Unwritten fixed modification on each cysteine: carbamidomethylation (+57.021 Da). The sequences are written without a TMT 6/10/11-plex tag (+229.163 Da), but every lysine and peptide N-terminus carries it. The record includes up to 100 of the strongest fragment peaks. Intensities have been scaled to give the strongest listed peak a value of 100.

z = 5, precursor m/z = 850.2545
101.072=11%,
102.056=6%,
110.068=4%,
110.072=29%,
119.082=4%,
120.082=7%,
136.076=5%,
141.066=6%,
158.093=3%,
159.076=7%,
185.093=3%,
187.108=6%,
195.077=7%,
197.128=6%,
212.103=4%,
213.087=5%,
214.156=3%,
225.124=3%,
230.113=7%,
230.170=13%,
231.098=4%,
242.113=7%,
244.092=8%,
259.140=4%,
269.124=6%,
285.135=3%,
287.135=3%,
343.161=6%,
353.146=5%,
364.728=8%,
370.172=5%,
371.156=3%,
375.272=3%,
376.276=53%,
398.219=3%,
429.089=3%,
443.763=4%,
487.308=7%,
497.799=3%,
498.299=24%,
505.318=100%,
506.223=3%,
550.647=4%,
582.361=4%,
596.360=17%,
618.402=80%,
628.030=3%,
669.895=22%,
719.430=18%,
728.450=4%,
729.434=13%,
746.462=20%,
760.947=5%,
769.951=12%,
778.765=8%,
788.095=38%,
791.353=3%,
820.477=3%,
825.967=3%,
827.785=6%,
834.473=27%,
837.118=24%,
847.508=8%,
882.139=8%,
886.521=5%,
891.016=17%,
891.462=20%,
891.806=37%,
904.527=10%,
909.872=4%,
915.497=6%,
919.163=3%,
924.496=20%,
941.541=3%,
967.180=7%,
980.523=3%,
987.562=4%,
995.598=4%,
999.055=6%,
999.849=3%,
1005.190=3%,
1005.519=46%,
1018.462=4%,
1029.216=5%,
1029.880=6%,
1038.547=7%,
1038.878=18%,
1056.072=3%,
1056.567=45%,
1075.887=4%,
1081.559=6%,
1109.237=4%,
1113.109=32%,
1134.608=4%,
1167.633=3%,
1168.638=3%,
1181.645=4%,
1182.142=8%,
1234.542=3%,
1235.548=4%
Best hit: SASYKPVFVTEITDDLHFYVQDVETGTQLEK
ID confidence: 0.99
Chemical formula: C185[13C]12H303N40[15N]3O60
Monoisotopic mass: 4246.2294 Da
Precursor error: +1.6 ppm
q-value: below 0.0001
Measured neutral mass: 4246.236 Da
Order not shown by the fragments: S1-K5, P6-V7, Y19-V20
Identified fragments: 376.276 [y1], 505.318 [y2], 618.402 [y3], 746.462 [y4], 847.508 [y5], 904.527 [y6], 995.598 [b5], 498.299 [b5(2+)], 596.360 [b7(2+)], 669.895 [b8(2+)], 719.430 [b9(2+)], 769.951 [b10(2+)], 834.473 [b11(2+)], 891.016 [b12(2+)], 941.541 [b13(2+)], 999.055 [b14(2+)], 1056.567 [b15(2+)], 1113.109 [b16(2+)], 1181.645 [b17(2+)], 788.095 [b17(3+)], 837.118 [b18(3+)], 924.496 [b20(3+)], 967.180 [b21(3+)], 1005.519 [b22(3+)], 1038.547 [b23(3+)], 1081.559 [b24(3+)], 487.308 [y2-H2O], 728.450 [y4-H2O], 729.434 [y4-NH3], 364.728 [y4-H2O(2+)], 886.521 [y6-H2O], 443.763 [y6-H2O(2+)], 987.562 [y7-H2O], 760.947 [b10-H2O(2+)], 825.967 [b11-NH3(2+)], 141.066 [internal AS-H2O], 159.076 [internal AS], 197.128 [internal PV], 212.103 [internal TQ-H2O], 213.087 [internal TE-H2O], 230.113 [internal TQ], 231.098 [internal TE], 244.092 [internal QD], 269.124 [internal GTQ-H2O], 285.135 [internal HF], 287.135 [internal GTQ], 343.161 [internal VQD], 398.219 [internal LHF], 506.223 [internal YVQD], 101.072 [immonium Q], 102.056 [immonium E], 110.072 [immonium H], 120.082 [immonium F], 136.076 [immonium Y], 230.170 [whole tag], 1038.878 [b23(3+) isotope], 1182.142 [b17(2+) isotope]

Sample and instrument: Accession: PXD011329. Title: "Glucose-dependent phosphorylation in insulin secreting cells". The specimen is from Rattus norvegicus. Experimental condition: strain: INS-1E; material: cell lysate; medium: Krebs-Ringer bicarbonate HEPES buffer; multiplexed conditions: high glucose 16.7 mM and low glucose 2.5 mM at 5, 30 and 60 min. Digested with trypsin. Run on LTQ Orbitrap Elite.